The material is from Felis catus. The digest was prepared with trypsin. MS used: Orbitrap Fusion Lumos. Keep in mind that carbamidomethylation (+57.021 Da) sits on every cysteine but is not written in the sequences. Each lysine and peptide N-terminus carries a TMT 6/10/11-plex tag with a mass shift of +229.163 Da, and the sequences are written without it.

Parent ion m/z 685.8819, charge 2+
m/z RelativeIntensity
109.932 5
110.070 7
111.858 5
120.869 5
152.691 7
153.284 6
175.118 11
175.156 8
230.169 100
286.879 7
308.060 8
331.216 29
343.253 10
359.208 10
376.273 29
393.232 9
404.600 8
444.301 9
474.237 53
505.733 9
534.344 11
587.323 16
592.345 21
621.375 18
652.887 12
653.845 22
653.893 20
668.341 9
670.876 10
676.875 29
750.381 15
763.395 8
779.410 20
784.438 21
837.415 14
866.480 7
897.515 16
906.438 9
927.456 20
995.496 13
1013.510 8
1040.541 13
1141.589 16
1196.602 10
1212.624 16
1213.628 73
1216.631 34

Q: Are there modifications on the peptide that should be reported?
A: No modification to report.

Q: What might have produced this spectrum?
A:
#1 EDIYSSAK - 0.99

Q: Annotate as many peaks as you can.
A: 376.273 y1 +K, 534.344 y3 +SA, 621.375 y4 +S, 784.438 y5 +Y, 897.515 y6 +I, 359.208 b1 +E, 474.237 b2 +D, 587.323 b3 +I, 750.381 b4 +Y, 837.415 b5 +S, 995.496 b7 +SA, 906.438 b6-H2O, 331.216 a1, 676.875 parent-H2O 2+, 230.169 intact tag

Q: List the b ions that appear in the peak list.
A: b1, b2, b3, b4, b5 and b7.

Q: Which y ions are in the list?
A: y1, y3, y4, y5 and y6.